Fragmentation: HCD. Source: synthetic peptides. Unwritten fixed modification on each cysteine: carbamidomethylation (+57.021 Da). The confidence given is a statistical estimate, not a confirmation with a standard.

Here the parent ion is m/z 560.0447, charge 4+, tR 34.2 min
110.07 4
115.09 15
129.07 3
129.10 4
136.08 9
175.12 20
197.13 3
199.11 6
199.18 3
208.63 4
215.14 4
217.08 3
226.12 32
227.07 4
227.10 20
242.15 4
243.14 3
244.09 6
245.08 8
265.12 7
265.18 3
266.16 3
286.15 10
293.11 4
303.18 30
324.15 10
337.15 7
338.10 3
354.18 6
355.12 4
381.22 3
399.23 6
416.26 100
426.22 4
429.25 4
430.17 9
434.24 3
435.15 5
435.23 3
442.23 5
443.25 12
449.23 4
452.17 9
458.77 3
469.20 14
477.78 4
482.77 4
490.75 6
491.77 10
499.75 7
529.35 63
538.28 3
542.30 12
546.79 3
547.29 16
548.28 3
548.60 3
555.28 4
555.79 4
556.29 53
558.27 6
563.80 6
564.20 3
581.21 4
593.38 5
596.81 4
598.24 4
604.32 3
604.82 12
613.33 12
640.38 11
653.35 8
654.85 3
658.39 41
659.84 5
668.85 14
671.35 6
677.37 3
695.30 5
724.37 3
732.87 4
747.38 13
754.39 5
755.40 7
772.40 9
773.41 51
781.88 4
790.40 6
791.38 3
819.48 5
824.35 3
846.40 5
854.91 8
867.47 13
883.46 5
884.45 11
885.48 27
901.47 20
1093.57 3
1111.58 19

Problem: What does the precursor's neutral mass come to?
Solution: A neutral mass of 2236.150 Da follows from (m/z − 1.00728) × 4.

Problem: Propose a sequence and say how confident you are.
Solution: YEHKLTLPEPQQDEILQR
Confidence in the match: 99%

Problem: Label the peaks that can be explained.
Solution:
immonium H	110.07
immonium Y	136.08
y1	175.12
internal LT-H2O	197.13
internal PE-CO	199.11
y3^2+	208.63
internal LT	215.14
internal DE-CO	217.08
internal PQ	226.12
internal DE-H2O	227.07
internal PE	227.10
internal LQ	242.15
internal QD	244.09
internal DE	245.08
a2	265.12
y4^2+	265.18
internal HK	266.16
y2-NH3	286.15
b2	293.11
y2	303.18
internal PEP	324.15
internal PQQ	354.18
y3-NH3	399.23
y3	416.26
b3	430.17
b7-H2O^2+	434.24
y7-H2O^2+	442.23
b7^2+	443.25
internal PQQD	469.20
b8-H2O^2+	482.77
b8^2+	491.77
y4	529.35
b9-H2O^2+	547.29
y9-NH3^2+	555.28
b9^2+	556.29
b4	558.27
y9^2+	563.80
b10^2+	604.82
y5-H2O	640.38
y5	658.39
b11-H2O^2+	659.84
b11^2+	668.85
b5	671.35
internal PEPQQD	695.30
b12-NH3^2+	724.37
b12^2+	732.87
b6-H2O	754.39
y6-H2O	755.40
b6	772.40
y6	773.41
b13-NH3^2+	781.88
b13^2+	790.40
b14-NH3^2+	846.40
b14^2+	854.91
b7-H2O	867.47
y7-H2O	883.46
y7-NH3	884.45
b7	885.48
y7	901.47
b9-H2O	1093.57
b9	1111.58

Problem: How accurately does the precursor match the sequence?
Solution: A theoretical m/z of 560.0445 puts the error at +0.4 ppm.

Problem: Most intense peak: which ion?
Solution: The peak at m/z 416.26 belongs to y3, i.e. the last 3 residues (LQR), charge 1+.

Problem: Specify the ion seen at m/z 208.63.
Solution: What appears at m/z 208.63 is y3^2+, namely the last 3 residues (LQR), charge 2+.

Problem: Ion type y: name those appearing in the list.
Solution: y1, y2, y3, y4, y5, y6, y7 and y9.